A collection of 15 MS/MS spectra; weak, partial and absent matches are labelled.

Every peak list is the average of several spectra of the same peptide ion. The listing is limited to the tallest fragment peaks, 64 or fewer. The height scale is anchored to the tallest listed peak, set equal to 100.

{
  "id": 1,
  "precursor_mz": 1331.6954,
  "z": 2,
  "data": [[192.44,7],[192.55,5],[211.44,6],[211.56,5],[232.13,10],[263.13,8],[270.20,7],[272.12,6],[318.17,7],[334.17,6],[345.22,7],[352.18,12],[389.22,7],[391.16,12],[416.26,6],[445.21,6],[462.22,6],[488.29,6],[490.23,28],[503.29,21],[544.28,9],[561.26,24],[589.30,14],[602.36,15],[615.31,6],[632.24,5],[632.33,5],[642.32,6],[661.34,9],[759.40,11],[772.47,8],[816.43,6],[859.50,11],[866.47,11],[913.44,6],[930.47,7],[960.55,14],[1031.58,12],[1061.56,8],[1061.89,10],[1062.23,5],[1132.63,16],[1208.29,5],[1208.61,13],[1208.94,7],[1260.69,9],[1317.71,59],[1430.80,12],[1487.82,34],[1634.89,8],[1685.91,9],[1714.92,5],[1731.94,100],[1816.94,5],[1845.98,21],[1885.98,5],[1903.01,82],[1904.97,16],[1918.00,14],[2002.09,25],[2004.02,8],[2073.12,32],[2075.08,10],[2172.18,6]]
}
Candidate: VGDFAVAVGNPF(+0.98)GLGQTATSGIVSALGR
Assignment confidence: very strong
Ion assignments:
- 389.22: internal FAVA
- 391.16: internal GDFA
- 416.26: y4
- 490.23: b5
- 503.29: y5
- 589.30: b6
- 602.36: y6
- 642.32: b7-H2O
- 759.40: b8
- 772.47: y8
- 816.43: b9
- 859.50: y9
- 913.44: b10-NH3
- 930.47: b10
- 960.55: y10
- 1031.58: y11
- 1132.63: y12
- 1260.69: y13
- 1317.71: y14
- 1430.80: y15
- 1487.82: y16
- 1714.92: y18-H2O
- 1885.98: y20-H2O

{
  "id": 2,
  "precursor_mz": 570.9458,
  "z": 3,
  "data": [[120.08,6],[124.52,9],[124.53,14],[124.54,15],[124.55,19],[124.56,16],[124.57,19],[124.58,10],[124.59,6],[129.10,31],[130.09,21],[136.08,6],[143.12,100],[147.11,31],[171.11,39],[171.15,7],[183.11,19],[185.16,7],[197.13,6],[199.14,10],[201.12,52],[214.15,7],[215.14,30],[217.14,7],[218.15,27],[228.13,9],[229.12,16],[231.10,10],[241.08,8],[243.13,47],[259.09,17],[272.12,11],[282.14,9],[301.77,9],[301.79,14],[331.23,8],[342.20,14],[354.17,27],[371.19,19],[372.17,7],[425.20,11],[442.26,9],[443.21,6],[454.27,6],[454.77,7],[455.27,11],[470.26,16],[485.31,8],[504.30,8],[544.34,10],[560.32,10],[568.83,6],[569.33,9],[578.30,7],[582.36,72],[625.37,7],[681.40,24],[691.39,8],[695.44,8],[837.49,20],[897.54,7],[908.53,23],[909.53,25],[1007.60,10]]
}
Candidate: LGVIT(+79.97)AS(+79.97)EVHNVIAK
Assignment confidence: very strong
Ion assignments:
- 129.10: y1-H2O
- 130.09: y1-NH3
- 143.12: a2
- 147.11: y1
- 171.11: b2
- 201.12: y2-NH3
- 218.15: y2
- 331.23: y3
- 544.34: y5
- 681.40: y6

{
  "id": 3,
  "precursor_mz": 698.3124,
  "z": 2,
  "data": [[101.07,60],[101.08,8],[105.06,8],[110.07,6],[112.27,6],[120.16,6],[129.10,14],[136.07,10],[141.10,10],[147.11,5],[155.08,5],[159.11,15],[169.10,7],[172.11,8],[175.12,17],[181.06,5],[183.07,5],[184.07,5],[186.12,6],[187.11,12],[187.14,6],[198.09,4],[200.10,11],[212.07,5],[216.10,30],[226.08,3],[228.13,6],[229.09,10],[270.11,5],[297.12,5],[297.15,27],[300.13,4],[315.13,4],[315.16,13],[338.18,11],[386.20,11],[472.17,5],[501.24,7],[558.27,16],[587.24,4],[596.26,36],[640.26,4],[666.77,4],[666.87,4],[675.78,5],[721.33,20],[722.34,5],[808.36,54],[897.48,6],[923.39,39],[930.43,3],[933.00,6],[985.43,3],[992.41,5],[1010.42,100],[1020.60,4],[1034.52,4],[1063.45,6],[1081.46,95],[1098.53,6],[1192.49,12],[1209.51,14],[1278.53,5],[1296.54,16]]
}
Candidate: VSQASDSYY(+57.02)YR
Assignment confidence: very strong
Ion assignments:
- 101.07: immonium Q
- 136.07: immonium Y
- 159.11: a2
- 169.10: b2-H2O
- 172.11: internal QA-CO
- 175.12: y1
- 187.11: b2
- 198.09: internal SQ-H2O
- 200.10: internal QA
- 216.10: internal SQ
- 297.15: b3-H2O
- 315.16: b3
- 338.18: y2
- 386.20: b4
- 558.27: y3
- 596.26: y9-H2O++
- 640.26: y10-NH3++
- 721.33: y4
- 722.34: y4 isotope
- 808.36: y5
- 923.39: y6
- 992.41: y7-H2O
- 1010.42: y7
- 1063.45: y8-H2O
- 1081.46: y8
- 1192.49: y9-NH3
- 1209.51: y9
- 1278.53: y10-H2O
- 1296.54: y10

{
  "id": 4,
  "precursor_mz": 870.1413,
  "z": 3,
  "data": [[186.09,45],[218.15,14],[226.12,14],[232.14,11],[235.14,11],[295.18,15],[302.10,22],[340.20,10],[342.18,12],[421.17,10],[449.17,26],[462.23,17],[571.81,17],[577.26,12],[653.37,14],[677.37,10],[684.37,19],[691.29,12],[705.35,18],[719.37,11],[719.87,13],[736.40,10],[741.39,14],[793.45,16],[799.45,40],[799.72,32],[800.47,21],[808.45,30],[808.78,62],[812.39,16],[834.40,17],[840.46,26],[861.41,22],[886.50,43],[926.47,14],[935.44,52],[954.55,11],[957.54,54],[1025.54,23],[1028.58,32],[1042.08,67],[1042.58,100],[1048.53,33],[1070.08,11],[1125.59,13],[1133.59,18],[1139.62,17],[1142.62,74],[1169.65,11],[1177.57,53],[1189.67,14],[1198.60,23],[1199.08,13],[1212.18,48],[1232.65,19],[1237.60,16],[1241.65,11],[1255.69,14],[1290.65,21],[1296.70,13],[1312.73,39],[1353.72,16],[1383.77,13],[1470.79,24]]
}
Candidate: GQPS(+27.99)KPFVGVLSAGINAASPNKELAK
Assignment confidence: strong
Ion assignments:
- 186.09: b2
- 218.15: y2
- 226.12: internal QP
- 340.20: internal PNK
- 571.81: y11++
- 653.37: internal PNKELA
- 677.37: b14++
- 684.37: internal PS(+27.99)KPFV
- 808.45: y24+++
- 808.78: y24+++ isotope
- 886.50: y8
- 926.47: b9
- 957.54: y9
- 1025.54: b10
- 1028.58: y10
- 1042.08: y21++
- 1042.58: y21++ isotope
- 1125.59: y11-NH3
- 1142.62: y11
- 1212.18: y24++
- 1255.69: y12
- 1296.70: b13
- 1312.73: y13
- 1353.72: b14
- 1383.77: y14
- 1470.79: y15

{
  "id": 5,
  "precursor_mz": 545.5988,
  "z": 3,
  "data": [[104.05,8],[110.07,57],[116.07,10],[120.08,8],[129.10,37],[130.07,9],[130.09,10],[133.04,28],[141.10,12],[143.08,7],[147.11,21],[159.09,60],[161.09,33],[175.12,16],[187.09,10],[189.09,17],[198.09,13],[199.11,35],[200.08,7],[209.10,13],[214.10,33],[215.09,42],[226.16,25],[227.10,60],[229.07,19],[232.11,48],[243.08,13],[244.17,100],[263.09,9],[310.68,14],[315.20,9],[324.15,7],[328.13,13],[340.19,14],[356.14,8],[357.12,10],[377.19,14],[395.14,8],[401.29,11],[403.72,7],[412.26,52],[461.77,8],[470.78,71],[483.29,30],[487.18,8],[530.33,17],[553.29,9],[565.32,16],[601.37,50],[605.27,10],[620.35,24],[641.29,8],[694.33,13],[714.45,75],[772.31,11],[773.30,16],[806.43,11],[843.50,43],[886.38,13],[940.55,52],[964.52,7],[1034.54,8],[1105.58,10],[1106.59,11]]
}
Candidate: C(-17.03)VNMVADLWHAPAPK
Assignment confidence: very strong
Ion assignments:
- 104.05: immonium M
- 110.07: immonium H
- 129.10: y1-H2O
- 130.09: y1-NH3
- 147.11: y1
- 159.09: immonium W
- 226.16: y2-H2O
- 244.17: y2
- 310.68: y6++
- 315.20: y3
- 377.19: internal HAPA
- 403.72: y7++
- 412.26: y4
- 483.29: y5
- 553.29: y10++
- 620.35: y6
- 806.43: y7
- 1034.54: y9
- 1105.58: y10
- 1106.59: y10 isotope

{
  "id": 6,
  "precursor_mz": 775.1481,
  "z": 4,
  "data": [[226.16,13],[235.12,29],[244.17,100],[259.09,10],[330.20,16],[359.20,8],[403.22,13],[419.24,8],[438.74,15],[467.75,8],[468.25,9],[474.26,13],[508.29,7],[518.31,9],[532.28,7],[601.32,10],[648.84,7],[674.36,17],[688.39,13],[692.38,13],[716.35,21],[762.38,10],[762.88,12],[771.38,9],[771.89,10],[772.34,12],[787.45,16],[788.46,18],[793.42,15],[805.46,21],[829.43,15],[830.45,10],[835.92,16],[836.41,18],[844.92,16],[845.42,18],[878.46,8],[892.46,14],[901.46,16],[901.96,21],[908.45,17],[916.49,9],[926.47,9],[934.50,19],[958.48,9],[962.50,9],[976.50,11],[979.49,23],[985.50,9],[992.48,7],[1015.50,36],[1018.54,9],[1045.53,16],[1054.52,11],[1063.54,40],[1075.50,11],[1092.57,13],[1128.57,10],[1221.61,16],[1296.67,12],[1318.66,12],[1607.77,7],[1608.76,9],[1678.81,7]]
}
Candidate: HPLAVSSLEELANGTFLPAIGEIDELDPK plus a sodium ion in place of a proton (+21.982 Da), site not determined
Assignment confidence: very strong
Ion assignments:
- 226.16: y2-H2O
- 235.12: b2
- 244.17: y2
- 330.20: b3-H2O
- 359.20: y3
- 419.24: b4
- 467.75: b9++
- 468.25: internal PAIGE
- 518.31: b5
- 601.32: y5
- 648.84: y12++
- 674.36: b7-H2O
- 692.38: b7
- 716.35: y6
- 762.38: b15-H2O++
- 762.88: b15-H2O++ isotope
- 771.38: b15++
- 771.89: b15++ isotope
- 787.45: b8-H2O
- 805.46: b8
- 829.43: y7
- 835.92: b16-H2O++
- 836.41: b16-H2O++ isotope
- 844.92: b16++
- 845.42: b16++ isotope
- 892.46: b17-H2O++
- 901.46: b17++
- 901.96: b17++ isotope
- 916.49: b9-H2O
- 934.50: b9
- 958.48: y8
- 976.50: b19-H2O++
- 985.50: b19++
- 1015.50: y9
- 1128.57: y10
- 1296.67: y12

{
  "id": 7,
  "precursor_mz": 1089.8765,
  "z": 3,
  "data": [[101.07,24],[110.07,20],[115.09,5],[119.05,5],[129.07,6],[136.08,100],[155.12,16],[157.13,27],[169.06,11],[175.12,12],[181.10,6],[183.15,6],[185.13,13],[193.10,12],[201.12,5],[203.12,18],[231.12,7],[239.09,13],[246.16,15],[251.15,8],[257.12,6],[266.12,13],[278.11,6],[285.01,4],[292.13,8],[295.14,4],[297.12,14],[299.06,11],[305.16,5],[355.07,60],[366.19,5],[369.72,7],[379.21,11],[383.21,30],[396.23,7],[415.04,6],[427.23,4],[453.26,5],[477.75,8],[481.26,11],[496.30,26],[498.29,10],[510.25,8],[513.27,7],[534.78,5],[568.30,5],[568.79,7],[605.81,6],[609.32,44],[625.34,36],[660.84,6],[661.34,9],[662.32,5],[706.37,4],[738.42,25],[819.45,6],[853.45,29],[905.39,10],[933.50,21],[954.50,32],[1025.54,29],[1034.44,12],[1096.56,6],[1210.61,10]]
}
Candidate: FCLPNSRVM(+15.99)IHQPLGGYQGQATDIEIHAR
Assignment confidence: strong
Ion assignments:
- 101.07: immonium Q
- 110.07: immonium H
- 136.08: immonium Y
- 175.12: y1
- 246.16: y2
- 251.15: internal IH
- 257.12: internal GQA
- 266.12: internal HQ
- 278.11: internal GGY
- 292.13: internal YQ
- 366.19: y3-NH3
- 369.72: y6++
- 379.21: internal IHQ
- 383.21: y3
- 427.23: y7++
- 477.75: y8++
- 496.30: y4
- 513.27: y9++
- 568.30: y10-H2O++
- 568.79: y10-NH3++
- 605.81: y11++
- 625.34: y5
- 660.84: y12-H2O++
- 661.34: y12-H2O++ isotope
- 738.42: y6
- 853.45: y7
- 954.50: y8
- 1025.54: y9
- 1210.61: y11

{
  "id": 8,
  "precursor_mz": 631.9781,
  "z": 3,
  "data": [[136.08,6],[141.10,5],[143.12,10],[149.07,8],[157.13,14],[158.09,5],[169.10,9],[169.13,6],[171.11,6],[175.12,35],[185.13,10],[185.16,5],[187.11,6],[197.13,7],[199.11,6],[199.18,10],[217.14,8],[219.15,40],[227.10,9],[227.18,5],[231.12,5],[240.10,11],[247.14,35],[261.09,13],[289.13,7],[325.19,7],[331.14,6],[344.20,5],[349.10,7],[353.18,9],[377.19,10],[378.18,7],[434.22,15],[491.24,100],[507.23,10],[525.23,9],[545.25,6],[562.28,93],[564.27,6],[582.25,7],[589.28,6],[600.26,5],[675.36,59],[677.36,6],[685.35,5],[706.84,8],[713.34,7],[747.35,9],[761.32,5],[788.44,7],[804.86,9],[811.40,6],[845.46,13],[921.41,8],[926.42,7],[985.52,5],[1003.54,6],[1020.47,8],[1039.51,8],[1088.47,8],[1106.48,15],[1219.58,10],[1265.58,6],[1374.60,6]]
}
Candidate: VFMQ(+0.98)PASEGTGIIAGGAMR
Assignment confidence: very strong
Ion assignments:
- 141.10: internal PA-CO
- 143.12: internal GI-CO
- 157.13: internal IA-CO
- 158.09: y1-NH3
- 169.10: internal PA
- 171.11: internal GI
- 175.12: y1
- 185.13: internal IA
- 199.11: internal Q(+0.98)P-CO
- 199.18: internal II-CO
- 219.15: a2
- 227.10: internal Q(+0.98)P
- 227.18: internal II
- 247.14: b2
- 261.09: internal MQ(+0.98)
- 289.13: y2-NH3
- 377.19: y3
- 378.18: b3
- 434.22: y4
- 491.24: y5
- 507.23: b4
- 545.25: y6-NH3
- 562.28: y6
- 675.36: y7
- 685.35: y15-H2O++
- 788.44: y8
- 845.46: y9
- 985.52: y11-H2O
- 1003.54: y11
- 1088.47: b11-H2O
- 1106.48: b11
- 1219.58: b12

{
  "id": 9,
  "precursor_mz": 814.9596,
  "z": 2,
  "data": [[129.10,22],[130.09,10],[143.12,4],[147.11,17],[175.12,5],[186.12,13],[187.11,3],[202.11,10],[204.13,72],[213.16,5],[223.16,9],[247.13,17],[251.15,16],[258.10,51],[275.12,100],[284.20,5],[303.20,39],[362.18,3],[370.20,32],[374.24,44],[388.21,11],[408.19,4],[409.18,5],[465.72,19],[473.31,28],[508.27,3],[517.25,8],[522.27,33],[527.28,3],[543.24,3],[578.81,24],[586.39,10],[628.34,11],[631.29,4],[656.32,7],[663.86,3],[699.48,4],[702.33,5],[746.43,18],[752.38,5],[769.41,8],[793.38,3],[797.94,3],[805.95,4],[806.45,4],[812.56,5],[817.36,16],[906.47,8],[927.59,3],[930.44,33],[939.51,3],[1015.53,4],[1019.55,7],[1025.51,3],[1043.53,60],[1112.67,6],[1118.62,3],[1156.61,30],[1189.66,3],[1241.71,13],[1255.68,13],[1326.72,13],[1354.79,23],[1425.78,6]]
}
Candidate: HHVE(+14.02)NADLLIVAVGK
Assignment confidence: very strong
Ion assignments:
- 129.10: y1-H2O
- 130.09: y1-NH3
- 147.11: y1
- 186.12: y2-H2O
- 187.11: y2-NH3
- 204.13: y2
- 213.16: internal IV
- 247.13: a2
- 275.12: b2
- 284.20: internal IVA
- 303.20: y3
- 374.24: y4
- 409.18: b7++
- 465.72: b8++
- 473.31: y5
- 517.25: b4
- 522.27: b9++
- 578.81: b10++
- 586.39: y6
- 628.34: b11++
- 631.29: b5
- 663.86: b12++
- 699.48: y7
- 702.33: b6
- 746.43: y14++
- 805.95: precursor-H2O++
- 806.45: precursor-NH3++
- 812.56: y8
- 817.36: b7
- 927.59: y9
- 930.44: b8
- 1015.53: a9
- 1025.51: b9-H2O
- 1043.53: b9
- 1112.67: y11
- 1156.61: b10
- 1255.68: b11
- 1326.72: b12
- 1354.79: y13
- 1425.78: b13

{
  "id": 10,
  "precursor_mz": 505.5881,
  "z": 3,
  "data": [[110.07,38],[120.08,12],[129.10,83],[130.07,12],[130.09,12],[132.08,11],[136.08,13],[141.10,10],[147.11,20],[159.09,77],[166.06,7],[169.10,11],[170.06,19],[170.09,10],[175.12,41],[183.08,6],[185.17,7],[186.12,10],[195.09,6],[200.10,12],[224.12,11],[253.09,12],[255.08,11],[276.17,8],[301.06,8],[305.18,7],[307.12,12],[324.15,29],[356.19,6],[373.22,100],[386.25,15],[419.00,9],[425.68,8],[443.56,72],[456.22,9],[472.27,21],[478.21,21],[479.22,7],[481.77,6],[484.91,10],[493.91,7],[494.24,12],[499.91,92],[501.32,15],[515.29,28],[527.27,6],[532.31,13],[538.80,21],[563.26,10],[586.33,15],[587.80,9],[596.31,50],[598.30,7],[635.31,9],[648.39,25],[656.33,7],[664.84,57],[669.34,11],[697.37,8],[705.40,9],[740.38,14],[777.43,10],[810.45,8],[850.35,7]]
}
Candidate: WHDNK(+57.02)EFKPTR
Assignment confidence: strong
Ion assignments:
- 110.07: immonium H
- 120.08: immonium F
- 159.09: immonium W
- 175.12: y1
- 253.09: internal HD
- 276.17: y2
- 324.15: b2
- 356.19: y3-NH3
- 373.22: y3
- 425.68: b6-NH3++
- 443.56: y10+++
- 481.77: y7++
- 499.91: precursor-NH3+++
- 501.32: y4
- 538.80: y8++
- 563.26: b8-NH3++
- 587.80: y9-NH3++
- 596.31: y9++
- 648.39: y5
- 656.33: y10-NH3++
- 664.84: y10++
- 777.43: y6
- 850.35: b6-NH3

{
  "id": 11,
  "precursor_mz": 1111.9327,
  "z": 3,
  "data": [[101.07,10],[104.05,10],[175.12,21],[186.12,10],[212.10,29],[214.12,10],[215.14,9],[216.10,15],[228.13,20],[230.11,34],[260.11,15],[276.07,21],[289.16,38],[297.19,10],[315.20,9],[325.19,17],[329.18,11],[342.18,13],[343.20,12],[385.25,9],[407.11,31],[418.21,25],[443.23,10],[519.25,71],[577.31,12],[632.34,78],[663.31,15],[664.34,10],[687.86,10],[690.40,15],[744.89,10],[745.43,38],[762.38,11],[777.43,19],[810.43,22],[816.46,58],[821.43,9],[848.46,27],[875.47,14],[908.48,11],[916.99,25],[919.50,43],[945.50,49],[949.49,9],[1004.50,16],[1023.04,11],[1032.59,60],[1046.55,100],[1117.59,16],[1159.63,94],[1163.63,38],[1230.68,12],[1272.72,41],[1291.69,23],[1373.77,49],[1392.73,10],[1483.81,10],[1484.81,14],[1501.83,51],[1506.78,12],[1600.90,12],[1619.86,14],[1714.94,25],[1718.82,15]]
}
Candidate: (+71.04)-GTLPSHLAALMQTNINVQTLLTEAILTENR
Assignment confidence: very strong
Ion assignments:
- 101.07: a1
- 104.05: immonium M
- 175.12: y1
- 186.12: internal NV-CO
- 212.10: b2-H2O
- 214.12: internal NV
- 215.14: internal TL
- 216.10: internal TN
- 228.13: internal NI
- 230.11: b2
- 260.11: internal MQ
- 289.16: y2
- 315.20: a3
- 325.19: b3-H2O
- 329.18: internal TNI
- 342.18: internal NIN
- 343.20: b3
- 418.21: y3
- 443.23: internal TNIN
- 519.25: y4
- 577.31: internal PSHLAA
- 632.34: y5
- 664.34: b6
- 687.86: b13-H2O++
- 744.89: b14-H2O++
- 745.43: y6
- 777.43: b7
- 810.43: b15++
- 816.46: y7
- 848.46: b8
- 908.48: b17-NH3++
- 916.99: b17++
- 919.50: b9
- 945.50: y8
- 1023.04: b19-NH3++
- 1032.59: b10
- 1046.55: y9
- 1159.63: y10
- 1163.63: b11
- 1272.72: y11
- 1291.69: b12
- 1373.77: y12
- 1392.73: b13
- 1483.81: y13-H2O
- 1484.81: y13-NH3
- 1501.83: y13
- 1506.78: b14
- 1600.90: y14
- 1619.86: b15
- 1714.94: y15

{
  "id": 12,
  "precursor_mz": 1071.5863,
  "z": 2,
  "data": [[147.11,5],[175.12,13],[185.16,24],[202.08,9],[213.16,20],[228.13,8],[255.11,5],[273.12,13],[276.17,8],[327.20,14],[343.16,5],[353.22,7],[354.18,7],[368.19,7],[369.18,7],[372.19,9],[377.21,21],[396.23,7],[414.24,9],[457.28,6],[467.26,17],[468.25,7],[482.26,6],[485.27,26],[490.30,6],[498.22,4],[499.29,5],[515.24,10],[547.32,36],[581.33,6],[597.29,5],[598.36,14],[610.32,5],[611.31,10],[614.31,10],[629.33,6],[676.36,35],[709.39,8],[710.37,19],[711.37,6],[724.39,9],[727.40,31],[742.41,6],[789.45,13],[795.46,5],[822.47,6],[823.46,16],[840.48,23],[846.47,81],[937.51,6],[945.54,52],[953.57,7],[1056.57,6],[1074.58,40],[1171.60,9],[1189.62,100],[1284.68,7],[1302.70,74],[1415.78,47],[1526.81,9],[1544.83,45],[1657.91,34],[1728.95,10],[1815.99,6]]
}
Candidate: VINSALELLN(+0.98)EVGIEGLTTR
Assignment confidence: very strong
Ion assignments:
- 175.12: y1
- 185.16: a2
- 202.08: internal NS
- 213.16: b2
- 228.13: internal IN
- 255.11: internal NSA-H2O
- 273.12: internal NSA
- 276.17: y2
- 327.20: b3
- 377.21: y3
- 396.23: b4-H2O
- 414.24: b4
- 457.28: a5
- 467.26: b5-H2O
- 468.25: b5-NH3
- 485.27: b5
- 490.30: y4
- 547.32: y5
- 581.33: b6-NH3
- 598.36: b6
- 676.36: y6
- 709.39: b7-H2O
- 710.37: b7-NH3
- 711.37: b7-NH3 isotope
- 727.40: b7
- 789.45: y7
- 822.47: b8-H2O
- 823.46: b8-NH3
- 840.48: b8
- 846.47: y8
- 945.54: y9
- 953.57: b9
- 1056.57: y10-H2O
- 1074.58: y10
- 1171.60: y11-H2O
- 1189.62: y11
- 1284.68: y12-H2O
- 1302.70: y12
- 1415.78: y13
- 1526.81: y14-H2O
- 1544.83: y14
- 1657.91: y15
- 1728.95: y16
- 1815.99: y17

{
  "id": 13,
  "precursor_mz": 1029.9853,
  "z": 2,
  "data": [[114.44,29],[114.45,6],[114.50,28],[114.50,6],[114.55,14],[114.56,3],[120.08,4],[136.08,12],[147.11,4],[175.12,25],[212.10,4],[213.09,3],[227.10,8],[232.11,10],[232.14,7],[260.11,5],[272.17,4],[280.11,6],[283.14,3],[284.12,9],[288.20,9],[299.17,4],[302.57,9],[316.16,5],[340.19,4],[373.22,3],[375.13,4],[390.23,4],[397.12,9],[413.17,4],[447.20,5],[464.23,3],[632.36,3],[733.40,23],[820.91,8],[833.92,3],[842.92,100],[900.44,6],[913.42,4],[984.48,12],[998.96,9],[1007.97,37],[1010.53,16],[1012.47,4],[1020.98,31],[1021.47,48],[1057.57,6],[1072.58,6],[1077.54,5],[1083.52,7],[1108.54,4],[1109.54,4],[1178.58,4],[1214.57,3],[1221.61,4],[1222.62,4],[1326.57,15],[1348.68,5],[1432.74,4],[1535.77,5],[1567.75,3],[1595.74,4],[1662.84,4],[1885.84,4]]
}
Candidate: C(+57.02)VDTSMGLTPLEGLVMGTR plus a sodium ion in place of a proton (+21.982 Da), site not determined
Assignment confidence: strong
Ion assignments:
- 175.12: y1
- 232.11: a2
- 260.11: b2
- 316.16: y3-NH3
- 340.19: internal PLE
- 397.12: b3
- 447.20: y4-NH3
- 464.23: y4
- 733.40: y7
- 900.44: y17++
- 1020.98: precursor-H2O++
- 1021.47: precursor-NH3++
- 1072.58: y10
- 1326.57: b12
- 1567.75: a15
- 1595.74: b15
- 1662.84: y16

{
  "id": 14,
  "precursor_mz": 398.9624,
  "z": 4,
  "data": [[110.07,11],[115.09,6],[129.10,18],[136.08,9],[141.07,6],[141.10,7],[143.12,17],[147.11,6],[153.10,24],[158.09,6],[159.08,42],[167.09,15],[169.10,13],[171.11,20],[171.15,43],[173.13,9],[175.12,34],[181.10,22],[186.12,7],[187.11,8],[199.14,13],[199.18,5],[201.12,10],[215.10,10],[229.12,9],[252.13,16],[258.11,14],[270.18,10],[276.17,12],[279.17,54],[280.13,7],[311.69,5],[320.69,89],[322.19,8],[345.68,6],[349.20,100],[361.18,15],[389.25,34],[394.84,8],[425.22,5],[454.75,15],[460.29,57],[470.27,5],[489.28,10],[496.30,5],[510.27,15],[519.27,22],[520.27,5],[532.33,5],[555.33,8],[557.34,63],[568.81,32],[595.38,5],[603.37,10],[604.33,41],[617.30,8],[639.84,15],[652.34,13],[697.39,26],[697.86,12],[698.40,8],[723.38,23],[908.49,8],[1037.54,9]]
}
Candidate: VVDAAVEK(+58.01)AYKGER
Assignment confidence: very strong
Ion assignments:
- 136.08: immonium Y
- 158.09: y1-NH3
- 171.15: a2
- 175.12: y1
- 181.10: y3++
- 199.14: b2
- 361.18: y3
- 489.28: y4
- 652.34: y5
- 723.38: y6

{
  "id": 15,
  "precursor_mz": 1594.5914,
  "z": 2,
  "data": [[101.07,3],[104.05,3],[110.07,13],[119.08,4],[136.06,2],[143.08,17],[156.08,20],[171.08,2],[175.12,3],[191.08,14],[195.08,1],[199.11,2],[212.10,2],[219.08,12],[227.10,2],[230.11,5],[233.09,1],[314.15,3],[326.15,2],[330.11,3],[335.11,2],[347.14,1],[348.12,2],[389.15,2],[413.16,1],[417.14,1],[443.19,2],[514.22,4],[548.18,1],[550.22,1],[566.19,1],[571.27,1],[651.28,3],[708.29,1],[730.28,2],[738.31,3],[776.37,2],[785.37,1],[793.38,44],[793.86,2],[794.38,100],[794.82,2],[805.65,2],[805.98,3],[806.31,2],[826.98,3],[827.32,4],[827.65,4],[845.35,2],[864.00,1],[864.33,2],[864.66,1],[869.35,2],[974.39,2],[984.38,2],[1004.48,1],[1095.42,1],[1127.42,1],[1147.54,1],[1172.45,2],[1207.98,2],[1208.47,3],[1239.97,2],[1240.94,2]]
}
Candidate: SMDMTQPEGEHSAHEGM(+15.99)EGM(+15.99)DMSHAESAH
Assignment confidence: very weak
Lower-ranked matches: SMDM(+15.99)TQPEGEHSAHEGM(+15.99)EGMDMSHAESAH (very weak); SMDMTQPEGEH(+15.99)SAHEGM(+15.99)EGMDMSHAESAH (very weak); SMDMTQPEGEHSAH(+15.99)EGM(+15.99)EGMDMSHAESAH (very weak)
Too few site-determining ions to place the modification firmly.
Ion assignments for the leading candidate:
- 101.07: immonium Q
- 104.05: immonium M
- 110.07: immonium H
- 156.08: y1
- 191.08: a2
- 219.08: b2
- 314.15: y3
- 330.11: internal DMT-H2O
- 348.12: internal DMT
- 413.16: internal PEGE
- 443.19: y4
- 514.22: y5
- 548.18: b5-H2O
- 550.22: internal PEGEH
- 566.19: b5
- 651.28: y6
- 738.31: y7
- 869.35: y8
- 984.38: y9

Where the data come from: The sample comes from Escherichia coli. Fragmentation mode: HCD.